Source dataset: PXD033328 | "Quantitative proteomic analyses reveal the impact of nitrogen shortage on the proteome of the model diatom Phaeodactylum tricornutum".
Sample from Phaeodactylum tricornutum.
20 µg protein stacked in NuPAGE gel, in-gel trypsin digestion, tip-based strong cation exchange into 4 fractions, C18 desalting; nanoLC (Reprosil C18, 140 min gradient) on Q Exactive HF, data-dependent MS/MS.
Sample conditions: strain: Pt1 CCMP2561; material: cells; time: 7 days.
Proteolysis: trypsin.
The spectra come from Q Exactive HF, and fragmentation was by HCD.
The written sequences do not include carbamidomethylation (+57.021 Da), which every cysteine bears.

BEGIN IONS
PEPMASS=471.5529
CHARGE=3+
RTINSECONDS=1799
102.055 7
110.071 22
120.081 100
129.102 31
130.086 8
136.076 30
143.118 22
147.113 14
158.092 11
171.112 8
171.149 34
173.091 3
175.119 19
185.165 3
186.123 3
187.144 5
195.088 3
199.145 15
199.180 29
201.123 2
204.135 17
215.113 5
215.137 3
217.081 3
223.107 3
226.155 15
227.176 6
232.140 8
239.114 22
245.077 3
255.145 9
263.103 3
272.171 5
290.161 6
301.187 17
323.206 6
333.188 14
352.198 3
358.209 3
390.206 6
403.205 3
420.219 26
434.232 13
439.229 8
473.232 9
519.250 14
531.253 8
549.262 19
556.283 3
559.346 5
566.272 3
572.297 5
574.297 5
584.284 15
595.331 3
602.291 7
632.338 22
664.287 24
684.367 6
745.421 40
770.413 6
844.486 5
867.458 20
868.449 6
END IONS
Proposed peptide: HTLSYFDESTGR, probability 99%
Modified residues: none; Explained intensity: 46%; Cleavages seen: 10 of 11; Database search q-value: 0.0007; From protein: succinate dehydrogenase (PTTT1_LOCUS43282, A0A8J9SUC5); Location: 251-262; Observed mass: 1411.637 Da
Assigned peaks: 175.119: y1, 232.140: y2, 333.188: y3, 420.219: y4, 549.262: y5, 664.287: y6, 239.114: b2, 352.198: b3, 439.229: b4, 602.291: b5, 158.092: y1-NH3, 215.113: y2-NH3, 531.253: y5-H2O, 584.284: b5-H2O, 574.297: a5, 187.144: TL-CO internal, 201.123: LS internal, 215.137: TL internal, 217.081: ES internal, 245.077: DE internal, 263.103: FD internal, 102.055: immonium E, 110.071: immonium H, 120.081: immonium F, 136.076: immonium Y